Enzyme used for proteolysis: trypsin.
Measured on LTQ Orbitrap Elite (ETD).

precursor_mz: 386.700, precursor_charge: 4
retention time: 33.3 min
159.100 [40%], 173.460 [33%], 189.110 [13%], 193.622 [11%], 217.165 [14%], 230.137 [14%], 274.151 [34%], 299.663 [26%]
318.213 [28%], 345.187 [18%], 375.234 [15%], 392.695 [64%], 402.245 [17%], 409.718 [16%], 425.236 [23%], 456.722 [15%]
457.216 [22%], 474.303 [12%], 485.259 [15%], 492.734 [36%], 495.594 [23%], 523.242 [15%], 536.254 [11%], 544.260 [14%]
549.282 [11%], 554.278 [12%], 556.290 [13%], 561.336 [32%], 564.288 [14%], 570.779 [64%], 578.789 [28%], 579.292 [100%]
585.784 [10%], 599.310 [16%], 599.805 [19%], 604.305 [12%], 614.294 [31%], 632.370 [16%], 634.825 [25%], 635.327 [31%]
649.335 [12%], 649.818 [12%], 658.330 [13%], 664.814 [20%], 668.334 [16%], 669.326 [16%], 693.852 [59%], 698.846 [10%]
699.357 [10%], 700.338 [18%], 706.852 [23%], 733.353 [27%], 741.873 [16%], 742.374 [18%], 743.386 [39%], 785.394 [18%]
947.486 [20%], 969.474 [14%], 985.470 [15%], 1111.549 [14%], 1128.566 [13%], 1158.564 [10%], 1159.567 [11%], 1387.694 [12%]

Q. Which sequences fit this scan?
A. KATGVSAEDADPRAR
P(correct): 0.99

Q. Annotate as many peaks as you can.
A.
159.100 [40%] z1+, 173.460 [33%] n/a, 189.110 [13%] n/a, 193.622 [11%] z3++, 217.165 [14%] c2+, 230.137 [14%] z2+, 274.151 [34%] n/a, 299.663 [26%] z5++
318.213 [28%] c3+, 345.187 [18%] n/a, 375.234 [15%] c4+, 392.695 [64%] z7++, 402.245 [17%] n/a, 409.718 [16%] n/a, 425.236 [23%] n/a, 456.722 [15%] n/a
457.216 [22%] z8++, 474.303 [12%] c5+, 485.259 [15%] n/a, 492.734 [36%] z9++, 495.594 [23%] n/a, 523.242 [15%] n/a, 536.254 [11%] z10++, 544.260 [14%] n/a
549.282 [11%] n/a, 554.278 [12%] n/a, 556.290 [13%] n/a, 561.336 [32%] c6+, 564.288 [14%] n/a, 570.779 [64%] n/a, 578.789 [28%] n/a, 579.292 [100%] n/a
585.784 [10%] z11++, 599.310 [16%] n/a, 599.805 [19%] n/a, 604.305 [12%] n/a, 614.294 [31%] z12++, 632.370 [16%] c7+, 634.825 [25%] n/a, 635.327 [31%] n/a
649.335 [12%] n/a, 649.818 [12%] n/a, 658.330 [13%] c13++, 664.814 [20%] z13++, 668.334 [16%] n/a, 669.326 [16%] n/a, 693.852 [59%] c14++, 698.846 [10%] n/a
699.357 [10%] n/a, 700.338 [18%] z14++, 706.852 [23%] n/a, 733.353 [27%] n/a, 741.873 [16%] n/a, 742.374 [18%] n/a, 743.386 [39%] n/a, 785.394 [18%] z7+H+
947.486 [20%] c10+, 969.474 [14%] n/a, 985.470 [15%] z9+H+, 1111.549 [14%] n/a, 1128.566 [13%] n/a, 1158.564 [10%] n/a, 1159.567 [11%] c12+, 1387.694 [12%] n/a

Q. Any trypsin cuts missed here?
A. Yes, 2; the enzyme did not cut after K1 and R13.

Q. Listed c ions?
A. c2, c3, c4, c5, c6, c7, c10, c12, c13 and c14.